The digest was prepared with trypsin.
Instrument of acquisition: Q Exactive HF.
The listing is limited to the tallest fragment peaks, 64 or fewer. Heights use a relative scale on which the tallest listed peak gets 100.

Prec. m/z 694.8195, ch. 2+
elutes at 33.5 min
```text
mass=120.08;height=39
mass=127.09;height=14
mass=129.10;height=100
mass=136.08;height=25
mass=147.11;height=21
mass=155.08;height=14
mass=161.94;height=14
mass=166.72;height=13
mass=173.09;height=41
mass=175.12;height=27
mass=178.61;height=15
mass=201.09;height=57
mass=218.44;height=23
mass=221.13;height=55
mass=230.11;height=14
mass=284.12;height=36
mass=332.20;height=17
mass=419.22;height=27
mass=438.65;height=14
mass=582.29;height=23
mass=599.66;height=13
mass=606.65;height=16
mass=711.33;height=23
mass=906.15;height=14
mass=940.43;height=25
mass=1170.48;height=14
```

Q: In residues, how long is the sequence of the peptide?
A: The peptide has 12 residues.

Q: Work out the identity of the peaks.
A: 147.11 = y1 | 332.20 = y3 | 419.22 = y4 | 582.29 = y5 | 711.33 = y6 | 940.43 = y8 | 201.09 = b2 | 129.10 = y1-H2O | 284.12 = b3-H2O | 173.09 = a2 | 230.11 = int TQ | 120.08 = immonium F | 136.08 = immonium Y

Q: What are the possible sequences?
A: {"AETFTQEYSGQK": "confident"}